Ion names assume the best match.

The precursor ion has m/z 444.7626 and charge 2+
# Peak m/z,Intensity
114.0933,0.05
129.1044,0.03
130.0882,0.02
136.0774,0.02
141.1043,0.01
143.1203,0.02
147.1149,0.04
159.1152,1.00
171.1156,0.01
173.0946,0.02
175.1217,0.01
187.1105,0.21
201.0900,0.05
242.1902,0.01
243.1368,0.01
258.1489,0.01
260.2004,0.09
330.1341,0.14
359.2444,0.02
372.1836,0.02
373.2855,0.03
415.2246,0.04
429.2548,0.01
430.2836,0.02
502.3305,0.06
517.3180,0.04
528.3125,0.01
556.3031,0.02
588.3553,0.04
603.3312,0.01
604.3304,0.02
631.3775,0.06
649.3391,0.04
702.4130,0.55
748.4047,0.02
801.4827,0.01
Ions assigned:
  147.11 y1 +K
  260.20 y2 +I
  373.29 y3 +I
  502.33 y4 +E
  631.38 y5 +E
  702.41 y6 +A
  801.48 y7 +V
  187.11 b2 +SV
  258.15 b3 +A
  129.10 y1-H2O
  130.09 y1-NH3
  242.19 y2-H2O
  159.12 a2
  143.12 internal VA-CO
  171.12 internal VA
  173.09 internal AE-CO
  201.09 internal AE
  243.14 internal EI
  330.13 internal AEE
  372.18 internal EEI
Sequence: SVAEEIIK
Reliability: high, 99%
Precursor error: +16.0 ppm
Intensity explained: 86%
Bonds covered: 7 of 7
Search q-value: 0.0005
Protein: Elongation factor G (fusA, A0A1D2JVD7)
Protein positions: 679-686
Species: Brochothrix thermosphacta
Measured neutral mass: 887.511 Da

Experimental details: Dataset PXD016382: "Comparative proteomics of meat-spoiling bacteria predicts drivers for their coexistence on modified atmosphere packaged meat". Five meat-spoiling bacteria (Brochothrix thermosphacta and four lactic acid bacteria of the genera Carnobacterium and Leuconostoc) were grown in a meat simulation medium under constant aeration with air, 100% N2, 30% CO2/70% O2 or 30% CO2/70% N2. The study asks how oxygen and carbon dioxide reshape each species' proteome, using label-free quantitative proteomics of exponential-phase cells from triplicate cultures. Sample conditions: material: bacterial cells; medium: meat simulation medium; time: exponential growth phase. enzyme=trypsin. Acquired on Q Exactive HF-X with HCD.